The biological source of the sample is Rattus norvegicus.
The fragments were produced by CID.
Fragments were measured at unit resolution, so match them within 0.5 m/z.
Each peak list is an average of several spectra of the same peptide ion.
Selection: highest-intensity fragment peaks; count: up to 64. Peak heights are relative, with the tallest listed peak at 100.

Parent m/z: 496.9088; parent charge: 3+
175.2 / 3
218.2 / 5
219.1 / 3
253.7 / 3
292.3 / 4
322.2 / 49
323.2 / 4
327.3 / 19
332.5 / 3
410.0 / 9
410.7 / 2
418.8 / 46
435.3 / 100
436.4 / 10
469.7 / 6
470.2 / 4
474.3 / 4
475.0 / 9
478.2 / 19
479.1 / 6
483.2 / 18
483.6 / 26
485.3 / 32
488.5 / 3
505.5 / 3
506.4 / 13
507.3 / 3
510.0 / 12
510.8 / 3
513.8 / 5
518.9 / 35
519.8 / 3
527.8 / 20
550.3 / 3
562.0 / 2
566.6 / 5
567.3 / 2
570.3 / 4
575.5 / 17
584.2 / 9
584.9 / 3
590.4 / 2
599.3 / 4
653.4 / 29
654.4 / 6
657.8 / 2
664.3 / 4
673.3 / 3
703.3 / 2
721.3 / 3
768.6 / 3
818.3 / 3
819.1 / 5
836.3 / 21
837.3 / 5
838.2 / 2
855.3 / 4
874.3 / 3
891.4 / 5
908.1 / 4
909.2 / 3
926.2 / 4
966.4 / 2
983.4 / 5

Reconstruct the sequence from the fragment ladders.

Given a precursor m/z of 496.9088 and a charge of 3+, the neutral mass equals 1487.705 Da.

y ions, from the C-terminus, starting at water plus a proton (19.018):
y1 175.2: +156.2 = R
y2 322.2: +147.0 = F
y3 435.3: +113.1 = L/I
y4 506.4: +71.1 = A
y5 653.4: +147.0 = F
Step from the last y ion to MH+: 835.3 = unidentified residues

b ions read from the N-terminal end; the starting point is a proton (1.007):
b2 292.3: +291.3 = a gap that may be K/Q + Y (this step gives no order)
b4 550.3: +258.0 = a gap consistent with E + E
b5 664.3: +114.0 = N
b6 721.3: +57.0 = G
b7 836.3: +115.0 = D
b8 983.4: +147.1 = F

Together the steps give [gap 291.3][gap 258.0]NGDFALFR, with each open stretch written as its mass. Leu and Ile weigh the same, so both are written L.

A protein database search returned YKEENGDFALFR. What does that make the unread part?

291.3 Da is YK, whose residues add up to 291.158.
258.0 Da is EE, whose residues add up to 258.085.
The peptide's calculated mass is 1487.704 Da.

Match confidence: high, 99%
Annotation: 175.2 y1 | 218.2 y3++ | 253.7 y4++ | 292.3 b2 | 322.2 y2 | 327.3 y5++ | 410.0 b7-H2O++ or b7-NH3++ | 418.8 b7++ | 435.3 y3 | 436.4 y3 13C | 483.2 b8-H2O++ | 506.4 y4 | 507.3 y4 13C | 518.9 b9-H2O++ | 527.8 b9++ | 550.3 b4 | 575.5 b10-H2O++ | 584.2 b10++ | 599.3 y10++ | 653.4 y5 | 654.4 y5 13C | 657.8 b11++ | 664.3 b5 | 703.3 b6-H2O | 721.3 b6 | 818.3 b7-H2O | 836.3 b7 | 837.3 b7 13C | 966.4 b8-NH3 | 983.4 b8